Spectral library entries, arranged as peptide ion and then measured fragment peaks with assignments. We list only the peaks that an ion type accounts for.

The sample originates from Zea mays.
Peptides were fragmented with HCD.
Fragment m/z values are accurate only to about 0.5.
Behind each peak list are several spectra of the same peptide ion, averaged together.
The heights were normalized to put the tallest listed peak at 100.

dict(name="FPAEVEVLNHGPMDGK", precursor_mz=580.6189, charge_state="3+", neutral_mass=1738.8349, mz_values=[147.14, 186.17, 204.20, 217.17, 245.16, 298.22, 319.21, 371.33, 531.74, 534.49, 547.33, 590.04, 597.45, 598.75, 604.38, 605.42, 648.44, 673.28, 712.83, 741.43, 748.57, 796.91, 855.48, 968.55, 1067.60, 1196.64], intensity_values=[21, 27, 100, 39, 28, 51, 21, 29, 89, 26, 49, 17, 18, 23, 88, 19, 32, 24, 35, 51, 78, 20, 38, 41, 21, 20], assignment=["y1", "y2-H2O", "y2", "a2", "b2", "b3-H2O", "y3", "y7++", "y15+++", "y10++", "y5", "y11-H2O++", "b11++", "y11++", "y6", "y6 13C", "y12++", "b6", "y13++", "y7", "y14++", "y15++", "y8", "y9", "y10", "y11"])
Estimated confidence: near certain

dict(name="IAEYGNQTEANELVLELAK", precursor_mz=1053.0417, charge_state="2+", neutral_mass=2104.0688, mz_values=[136.06, 147.15, 185.15, 218.26, 314.25, 331.32, 459.32, 460.34, 573.47, 631.42, 672.53, 673.56, 759.50, 785.65, 914.61, 1028.68, 1029.58, 1099.74, 1100.65, 1228.77, 1229.73, 1329.81, 1330.77, 1440.89, 1441.90, 1457.91, 1458.89, 1571.98, 1628.97, 1630.00], intensity_values=[36, 35, 94, 43, 81, 62, 17, 63, 86, 23, 51, 25, 16, 35, 21, 57, 31, 69, 53, 85, 43, 100, 69, 24, 24, 23, 25, 17, 44, 43], assignment=["immonium Y", "y1", "b2", "y2", "b3", "y3", "b4-H2O", "y4", "y5", "b6-NH3", "y6", "y6 13C", "b7-NH3", "y7", "y8", "y9", "y9 13C", "y10", "y10 13C", "y11", "y11 13C", "y12", "y12 13C", "y13-NH3", "y13-NH3 13C", "y13", "y13 13C", "y14", "y15", "y15 13C"])
Estimated confidence: near certain

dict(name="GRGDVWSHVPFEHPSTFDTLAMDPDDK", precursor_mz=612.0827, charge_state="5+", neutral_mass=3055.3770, mz_values=[129.22, 147.18, 262.18, 377.27, 386.26, 448.39, 456.30, 474.27, 475.29, 485.31, 497.82, 589.33, 608.83, 671.38, 720.41, 721.34, 740.40, 741.34, 753.11, 758.44, 759.42, 791.44, 792.43, 895.51, 966.53, 994.55, 995.56, 1026.72], intensity_values=[20, 13, 33, 9, 7, 87, 11, 100, 21, 7, 42, 25, 11, 10, 29, 9, 20, 9, 22, 29, 14, 43, 14, 19, 15, 20, 10, 17], assignment=["y1-H2O", "y1", "y2", "y3", "b4", "b8++", "y4-H2O", "y4", "y4 13C", "b5", "b9++", "y5", "prec-H2O^5", "b6", "y6", "y6 13C", "b7-H2O", "b7-H2O 13C", "b13++", "b7", "b7 13C", "y7", "y7 13C", "b8 or b16++", "a9", "b9", "b9 13C", "b18++"])
Estimated confidence: near certain